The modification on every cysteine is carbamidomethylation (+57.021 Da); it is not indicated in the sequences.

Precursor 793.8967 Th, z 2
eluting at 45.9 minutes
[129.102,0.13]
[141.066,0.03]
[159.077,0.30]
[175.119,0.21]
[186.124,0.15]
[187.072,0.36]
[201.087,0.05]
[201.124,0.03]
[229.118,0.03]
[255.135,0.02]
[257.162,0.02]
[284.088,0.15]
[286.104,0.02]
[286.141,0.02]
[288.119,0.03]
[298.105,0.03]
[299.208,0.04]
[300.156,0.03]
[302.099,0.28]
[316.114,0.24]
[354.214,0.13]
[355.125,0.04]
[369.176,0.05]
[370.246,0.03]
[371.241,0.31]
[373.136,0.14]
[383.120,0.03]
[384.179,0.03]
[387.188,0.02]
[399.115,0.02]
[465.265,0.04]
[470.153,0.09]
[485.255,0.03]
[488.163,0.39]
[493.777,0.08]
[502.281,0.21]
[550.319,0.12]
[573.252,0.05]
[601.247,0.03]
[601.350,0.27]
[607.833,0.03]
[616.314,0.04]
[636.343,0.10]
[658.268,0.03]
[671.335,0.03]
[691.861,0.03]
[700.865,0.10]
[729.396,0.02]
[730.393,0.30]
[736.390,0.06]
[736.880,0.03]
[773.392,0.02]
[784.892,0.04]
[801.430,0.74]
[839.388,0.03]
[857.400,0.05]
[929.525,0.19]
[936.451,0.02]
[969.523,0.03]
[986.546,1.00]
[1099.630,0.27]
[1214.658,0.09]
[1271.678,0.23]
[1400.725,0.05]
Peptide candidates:
* DAEGDIGKAEVMPVR, probability 99%
Molecular formula: C66H111N19O24S | Explained intensity: 93% | Bonds covered: 13 of 14 | From protein: Very large A-kinase anchor protein (CRYBG3, Q68DQ2) | Position in protein: 1721-1735 | Taxon: Homo sapiens | Observed mass: 1585.779 Da | Stretches of unproven order: P13-V14
Interpreted peaks:
a2 159.077
y1 175.119
int. GK 186.124
b2 187.072
int. AE 201.087
int. DI-CO 201.124
int. DI 229.118
y2-NH3 257.162
int. EGD-H2O 284.088
int. GDI 286.141
a3 288.119
b3-H2O 298.105
int. IGK 299.208
int. AEV 300.156
int. EGD 302.099
b3 316.114
y3-NH3 354.214
b4-H2O 355.125
int. IGKA 370.246
y3 371.241
b4 373.136
y8^2+ 465.265
b5-H2O 470.153
y4-NH3 485.255
b5 488.163
y9^2+ 493.777
y4 502.281
y10^2+ 550.319
a6 573.252
b6 601.247
y5 601.350
y11^2+ 607.833
y12^2+ 636.343
b7 658.268
y13-H2O^2+ 691.861
y13^2+ 700.865
y6 730.393
y14^2+ 736.390
precursor-H2O^2+ 784.892
y7 801.430
b9-H2O 839.388
b9 857.400
y8 929.525
y9-NH3 969.523
y9 986.546
y10 1099.630
y11 1214.658
y12 1271.678
y13 1400.725

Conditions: Sample origin: Homo sapiens. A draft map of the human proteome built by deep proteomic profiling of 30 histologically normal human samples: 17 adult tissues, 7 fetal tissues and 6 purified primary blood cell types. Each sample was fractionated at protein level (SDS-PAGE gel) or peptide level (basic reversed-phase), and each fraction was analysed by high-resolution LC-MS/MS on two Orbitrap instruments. Conditions of this sample: clinical group: histologically normal; time: adult; material: testis; extract: basic reversed-phase peptide fractionation; method: basic reversed-phase fractionation, LTQ Orbitrap Elite; fraction: 19. Peptides were generated by digestion with trypsin. Acquired with HCD fragmentation.